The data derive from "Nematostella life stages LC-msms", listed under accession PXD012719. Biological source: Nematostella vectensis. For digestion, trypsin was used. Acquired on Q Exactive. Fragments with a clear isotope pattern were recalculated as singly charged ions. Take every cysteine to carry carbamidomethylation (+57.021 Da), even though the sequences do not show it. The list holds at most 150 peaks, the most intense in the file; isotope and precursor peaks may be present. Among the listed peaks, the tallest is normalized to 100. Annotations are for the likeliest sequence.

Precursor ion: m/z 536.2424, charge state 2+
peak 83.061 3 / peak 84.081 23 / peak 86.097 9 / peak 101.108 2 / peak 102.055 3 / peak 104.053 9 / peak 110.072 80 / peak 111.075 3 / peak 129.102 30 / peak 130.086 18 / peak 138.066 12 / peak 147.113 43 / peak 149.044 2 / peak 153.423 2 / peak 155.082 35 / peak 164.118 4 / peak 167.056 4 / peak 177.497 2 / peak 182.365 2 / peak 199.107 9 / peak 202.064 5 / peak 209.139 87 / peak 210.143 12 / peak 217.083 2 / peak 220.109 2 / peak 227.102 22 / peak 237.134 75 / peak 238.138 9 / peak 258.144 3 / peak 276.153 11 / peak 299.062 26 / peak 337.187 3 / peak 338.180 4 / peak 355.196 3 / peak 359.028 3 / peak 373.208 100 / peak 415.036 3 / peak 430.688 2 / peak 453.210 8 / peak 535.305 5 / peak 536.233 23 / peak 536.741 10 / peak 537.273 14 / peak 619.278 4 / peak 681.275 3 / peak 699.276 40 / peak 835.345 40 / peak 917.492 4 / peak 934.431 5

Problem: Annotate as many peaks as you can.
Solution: y1 +K at 147.113 | y2 +E at 276.153 | y3 +P at 373.208 | y5 +MD at 619.278 | y7 +TD at 835.345 | y8 +V at 934.431 | b2 +HV at 237.134 | b3 +T at 338.180 | b4 +D at 453.210 | b6 +MD at 699.276 | y1-H2O at 129.102 | y1-NH3 at 130.086 | y2-H2O at 258.144 | y3-H2O at 355.196 | b6-H2O at 681.275 | a2 at 209.139 | int(PE-CO) at 199.107 | int(TD) at 217.083 | int(PE) at 227.102 | Imm-K-NH3 at 84.081 | Imm-K at 101.108 | Imm-E at 102.055 | Imm-M at 104.053 | Imm-H at 110.072 | Imm-H iso1 at 111.075 | a2 iso1 at 210.143 | b2 iso1 at 238.138

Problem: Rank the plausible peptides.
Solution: HVTDMDPEK
Probability: 99%